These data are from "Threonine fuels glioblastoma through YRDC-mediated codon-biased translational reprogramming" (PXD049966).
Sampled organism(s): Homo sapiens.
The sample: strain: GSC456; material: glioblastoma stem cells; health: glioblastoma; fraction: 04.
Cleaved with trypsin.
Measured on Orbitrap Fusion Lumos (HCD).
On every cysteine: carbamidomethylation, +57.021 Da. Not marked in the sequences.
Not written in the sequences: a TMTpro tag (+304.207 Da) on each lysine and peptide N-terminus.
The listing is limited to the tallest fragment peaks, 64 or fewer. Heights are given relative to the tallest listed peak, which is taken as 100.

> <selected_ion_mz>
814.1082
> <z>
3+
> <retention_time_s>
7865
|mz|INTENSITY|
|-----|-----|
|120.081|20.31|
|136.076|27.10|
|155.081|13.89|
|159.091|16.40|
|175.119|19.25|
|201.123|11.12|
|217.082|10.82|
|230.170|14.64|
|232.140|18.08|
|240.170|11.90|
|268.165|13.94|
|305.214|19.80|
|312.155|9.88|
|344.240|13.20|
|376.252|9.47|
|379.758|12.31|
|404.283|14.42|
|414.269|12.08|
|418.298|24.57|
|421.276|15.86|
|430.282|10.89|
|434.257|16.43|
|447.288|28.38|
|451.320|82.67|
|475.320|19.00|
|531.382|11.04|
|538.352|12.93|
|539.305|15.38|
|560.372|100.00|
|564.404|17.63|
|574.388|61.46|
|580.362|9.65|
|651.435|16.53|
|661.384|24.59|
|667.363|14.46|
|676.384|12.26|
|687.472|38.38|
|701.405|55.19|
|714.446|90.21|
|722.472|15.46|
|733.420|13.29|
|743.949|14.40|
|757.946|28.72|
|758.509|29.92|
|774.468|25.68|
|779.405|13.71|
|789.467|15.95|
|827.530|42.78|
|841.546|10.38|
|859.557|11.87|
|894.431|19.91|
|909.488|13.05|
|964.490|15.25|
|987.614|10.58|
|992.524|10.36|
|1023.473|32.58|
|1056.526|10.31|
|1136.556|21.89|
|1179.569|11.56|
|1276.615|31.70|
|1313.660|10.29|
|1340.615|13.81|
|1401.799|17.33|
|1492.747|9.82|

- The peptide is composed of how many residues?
  The peptide has 19 residues.

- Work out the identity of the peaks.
  - 175.12: y1+
- 779.41: y6+
- 894.43: y7+
- 1023.47: y8+
- 1136.56: y9+
- 1340.62: y11+
- 404.28: b1+
- 475.32: b2+
- 574.39: b3+
- 687.47: b4+
- 758.51: b5+
- 859.56: b6+
- 987.61: b7+
- 1276.62: y11-CH4SO+
- 841.55: b6-H2O+
- 136.08: immonium Y
- 305.21: whole tag

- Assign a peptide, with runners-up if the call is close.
  VAVLATQLGM(ox)LEDAEQLYR
How sure: high, 99%